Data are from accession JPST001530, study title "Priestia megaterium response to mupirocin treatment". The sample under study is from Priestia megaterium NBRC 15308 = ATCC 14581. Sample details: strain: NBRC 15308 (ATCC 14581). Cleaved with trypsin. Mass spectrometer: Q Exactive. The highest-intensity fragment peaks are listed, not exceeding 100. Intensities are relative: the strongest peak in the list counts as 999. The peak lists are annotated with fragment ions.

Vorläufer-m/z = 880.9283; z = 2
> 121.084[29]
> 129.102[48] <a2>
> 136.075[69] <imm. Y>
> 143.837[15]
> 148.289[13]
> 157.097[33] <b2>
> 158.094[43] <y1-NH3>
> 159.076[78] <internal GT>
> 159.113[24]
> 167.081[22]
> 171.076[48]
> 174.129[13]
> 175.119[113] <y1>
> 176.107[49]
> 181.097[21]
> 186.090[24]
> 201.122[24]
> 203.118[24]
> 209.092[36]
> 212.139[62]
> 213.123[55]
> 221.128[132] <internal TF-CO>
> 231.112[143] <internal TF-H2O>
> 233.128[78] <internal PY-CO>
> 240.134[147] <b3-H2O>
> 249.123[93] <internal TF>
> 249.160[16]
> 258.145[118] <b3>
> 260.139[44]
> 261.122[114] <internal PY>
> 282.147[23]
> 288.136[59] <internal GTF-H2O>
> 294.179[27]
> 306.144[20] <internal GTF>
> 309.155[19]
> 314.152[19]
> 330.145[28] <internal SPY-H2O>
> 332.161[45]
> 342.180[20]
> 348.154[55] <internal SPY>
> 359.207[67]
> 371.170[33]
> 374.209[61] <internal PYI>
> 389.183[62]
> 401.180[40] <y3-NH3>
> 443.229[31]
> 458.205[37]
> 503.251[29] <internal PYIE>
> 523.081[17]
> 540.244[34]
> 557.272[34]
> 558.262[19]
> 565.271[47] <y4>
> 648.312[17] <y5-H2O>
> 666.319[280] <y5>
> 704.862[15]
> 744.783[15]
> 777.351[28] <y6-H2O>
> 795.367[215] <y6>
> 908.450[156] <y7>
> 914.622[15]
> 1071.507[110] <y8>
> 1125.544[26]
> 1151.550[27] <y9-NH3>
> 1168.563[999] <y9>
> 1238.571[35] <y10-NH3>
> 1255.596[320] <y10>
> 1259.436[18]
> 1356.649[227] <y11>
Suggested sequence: VGTFTSPYIETFNER
Probability correct: 99%
Modified residues: none
Elemental formula: C80H117N19O26
Bonds covered: 11 of 14
Protein's organism: Priestia megaterium